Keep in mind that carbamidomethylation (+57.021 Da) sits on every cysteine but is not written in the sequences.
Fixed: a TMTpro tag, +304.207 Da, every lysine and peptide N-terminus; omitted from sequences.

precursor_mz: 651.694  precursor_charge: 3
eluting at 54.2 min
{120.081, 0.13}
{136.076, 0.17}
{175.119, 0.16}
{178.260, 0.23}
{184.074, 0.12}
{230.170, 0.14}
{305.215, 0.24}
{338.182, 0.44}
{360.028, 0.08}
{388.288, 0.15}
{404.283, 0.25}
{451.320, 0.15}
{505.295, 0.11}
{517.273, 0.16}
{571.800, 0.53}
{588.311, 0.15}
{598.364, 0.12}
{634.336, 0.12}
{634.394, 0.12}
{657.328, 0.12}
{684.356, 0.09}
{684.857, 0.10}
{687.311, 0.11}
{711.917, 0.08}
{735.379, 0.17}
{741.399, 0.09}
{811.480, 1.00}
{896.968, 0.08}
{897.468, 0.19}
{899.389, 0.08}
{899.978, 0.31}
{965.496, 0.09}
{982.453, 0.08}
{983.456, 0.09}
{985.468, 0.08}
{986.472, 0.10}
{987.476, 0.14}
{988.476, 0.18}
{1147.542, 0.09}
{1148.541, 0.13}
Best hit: GPRPWEDPQLLQGR (0.60)
Precursor neutral mass: 1952.060 Da
Peak labels:
- y1, 175.12
- whole tag, 305.22
- b7(2+), 571.80
- b3-NH3, 598.36
- b9(2+), 684.36
- b9(2+)+i, 684.86
- y7, 811.48

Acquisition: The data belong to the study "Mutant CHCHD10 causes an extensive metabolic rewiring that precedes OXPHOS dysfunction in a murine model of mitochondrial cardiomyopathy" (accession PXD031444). The material is from Mus musculus. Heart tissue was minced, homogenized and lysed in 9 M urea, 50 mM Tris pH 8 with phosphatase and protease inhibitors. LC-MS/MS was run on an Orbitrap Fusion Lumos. The sample: material: heart. Enzyme: trypsin. Fragment spectra were generated by HCD and measured on Orbitrap Fusion Lumos.